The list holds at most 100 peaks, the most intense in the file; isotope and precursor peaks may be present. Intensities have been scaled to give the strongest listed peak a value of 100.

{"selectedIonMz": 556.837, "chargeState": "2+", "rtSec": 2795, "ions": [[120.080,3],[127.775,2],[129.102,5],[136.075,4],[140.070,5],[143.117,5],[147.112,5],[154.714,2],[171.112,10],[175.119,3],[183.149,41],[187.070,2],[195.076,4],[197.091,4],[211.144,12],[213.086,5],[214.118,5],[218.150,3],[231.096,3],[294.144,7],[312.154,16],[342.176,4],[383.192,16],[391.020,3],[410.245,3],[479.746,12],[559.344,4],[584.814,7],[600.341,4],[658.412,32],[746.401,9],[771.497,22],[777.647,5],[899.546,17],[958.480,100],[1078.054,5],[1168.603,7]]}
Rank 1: VNQIVEIVAK (confidence 99%)
Modifications: none
Chemical formula: C50H89N13O15
Monoisotopic mass: 1111.6601 Da
Bond coverage: 6 of 9
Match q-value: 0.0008
Protein: Aconitate hydratase (GSPATT00010809001, A0CV24)
Position in protein: 830-839
Species: Paramecium tetraurelia
Ions assigned: 129.102 [y1-H2O]; 147.112 [y1]; 197.091 [b2-NH3]; 214.118 [b2]; 218.150 [y2]; 342.176 [b3]; 559.344 [y5]; 658.412 [y6]; 771.497 [y7]; 899.546 [y8]

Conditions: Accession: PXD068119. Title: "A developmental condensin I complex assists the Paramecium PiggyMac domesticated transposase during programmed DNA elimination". Sample organism: Paramecium tetraurelia. The study asks how the Paramecium PiggyMac (Pgm) domesticated transposase and its PgmL partners are targeted during programmed DNA elimination. Proximity labelling proteomes of Pgm and PgmL4a revealed condensin I subunits, and immunoprecipitations of a developmental condensin tested its physical links to the cleavage machinery. Enzyme used for proteolysis: trypsin. Which instrument? timsTOF Pro 2.